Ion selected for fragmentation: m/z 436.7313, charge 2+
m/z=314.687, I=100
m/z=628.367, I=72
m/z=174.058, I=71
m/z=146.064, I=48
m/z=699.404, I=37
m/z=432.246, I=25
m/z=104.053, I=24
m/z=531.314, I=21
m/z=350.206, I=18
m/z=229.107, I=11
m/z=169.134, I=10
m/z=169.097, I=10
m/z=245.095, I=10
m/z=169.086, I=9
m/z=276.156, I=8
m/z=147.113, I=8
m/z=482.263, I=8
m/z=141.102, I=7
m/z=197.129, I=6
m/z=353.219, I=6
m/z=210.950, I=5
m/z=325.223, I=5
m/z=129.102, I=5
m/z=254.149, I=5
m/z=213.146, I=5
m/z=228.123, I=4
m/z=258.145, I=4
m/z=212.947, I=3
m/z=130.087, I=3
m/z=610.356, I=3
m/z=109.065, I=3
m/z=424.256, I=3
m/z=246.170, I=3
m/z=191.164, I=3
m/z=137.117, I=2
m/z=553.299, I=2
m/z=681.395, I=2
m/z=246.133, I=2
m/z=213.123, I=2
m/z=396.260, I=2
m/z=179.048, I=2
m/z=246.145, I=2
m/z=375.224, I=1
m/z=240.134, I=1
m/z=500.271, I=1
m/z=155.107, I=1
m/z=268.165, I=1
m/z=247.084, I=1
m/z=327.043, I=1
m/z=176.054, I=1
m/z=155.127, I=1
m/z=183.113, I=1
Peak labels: y1 +K = 147.113, y2 +E = 276.156, y3 +V = 375.224, y4 +G = 432.246, y5 +V = 531.314, y6 +P = 628.367, y6(2+) = 314.687, y7 +A = 699.404, y7(2+) = 350.206, b1 +(+42.01)-M = 174.058, b2 +A = 245.095, y1-H2O = 129.102, y1-NH3 = 130.087, y2-H2O = 258.145, y6-H2O = 610.356, y7-H2O = 681.395, a1 = 146.064, internal AP-CO = 141.102, internal AP = 169.097, internal PV-CO = 169.134, internal PV = 197.129, internal PVG = 254.149, internal APV = 268.165, internal PVGV = 353.219, internal PVGVE = 482.263, Imm-M = 104.053
Interpretation: (+42.01)-MAPVGVEK, probability 0.99
PTMs: acetylation on the N-terminus
Formula: C38H65N9O12S
Calculated monoisotopic mass: 871.4473 Da
Mass error: +0.8 ppm
Bond coverage: 7 of 7
Protein match: Cytoplasmic dynein 1 light intermediate chain 2 (DYNC1LI2, O43237)
Residues: 1-8
Neutral mass: 871.448 Da
Order not shown by the fragments: none

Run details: Material from Homo sapiens was analysed. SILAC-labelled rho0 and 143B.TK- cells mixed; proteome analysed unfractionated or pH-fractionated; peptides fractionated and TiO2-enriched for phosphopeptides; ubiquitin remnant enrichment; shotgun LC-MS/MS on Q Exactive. Sample conditions: material: cells; strain: 143B.TK- and its rho0 derivative (mixed); method: SILAC labelling, Q Exactive; silac mix: rho0 cells versus parental 143B.TK- cells. Proteolysis: trypsin. Precursors were fragmented using HCD.